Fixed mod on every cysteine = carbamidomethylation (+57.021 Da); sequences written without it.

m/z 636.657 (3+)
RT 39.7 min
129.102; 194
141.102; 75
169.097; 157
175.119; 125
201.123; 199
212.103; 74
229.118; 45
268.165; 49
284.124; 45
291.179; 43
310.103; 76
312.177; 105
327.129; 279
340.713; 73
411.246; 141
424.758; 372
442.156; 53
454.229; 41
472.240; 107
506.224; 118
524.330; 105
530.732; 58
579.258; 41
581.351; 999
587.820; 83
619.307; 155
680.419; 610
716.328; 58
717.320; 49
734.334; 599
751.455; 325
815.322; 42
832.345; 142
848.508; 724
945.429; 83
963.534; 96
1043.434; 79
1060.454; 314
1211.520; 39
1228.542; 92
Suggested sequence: DLKDFDPNDPAVGLVHR, probability 99%
Modified residues: none
Formula: C84H130N24O27
Calculated monoisotopic mass: 1906.9537 Da
Share of listed intensity explained: 93%
Backbone bonds with an ion: 13 of 16
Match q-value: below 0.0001
Observed mass: 1906.949 Da
Peak labels: 175.119 = y1 +R; 312.177 = y2 +H; 411.246 = y3 +V; 524.330 = y4 +L; 581.351 = y5 +G; 291.179 = y5++; 680.419 = y6 +V; 340.713 = y6++; 751.455 = y7 +A; 848.508 = y8 +P; 424.758 = y8++; 963.534 = y9 +D; 587.820 = y11++ +PN; 229.118 = b2 +DL; 472.240 = b4 +KD; 619.307 = b5 +F; 734.334 = b6 +D; 945.429 = b8 +PN; 1060.454 = b9 +D; 530.732 = b9++; 579.258 = b10++ +P; 1228.542 = b11 +A; 454.229 = b4-H2O; 716.328 = b6-H2O; 1043.434 = b9-NH3; 1211.520 = b11-NH3; 201.123 = a2; 141.102 = internal PA-CO; 169.097 = internal PA; 212.103 = internal PN; 268.165 = internal PAV; 284.124 = internal DPA; 327.129 = internal DPN; 442.156 = internal DPND; 506.224 = internal KDFD

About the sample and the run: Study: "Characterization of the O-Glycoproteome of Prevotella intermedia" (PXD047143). The origin of the sample is Prevotella intermedia ATCC 25611 = DSM 20706. Conditions of this sample: strain: ATCC 25611. Peptides were produced with trypsin as the protease. Run on Orbitrap Fusion Lumos.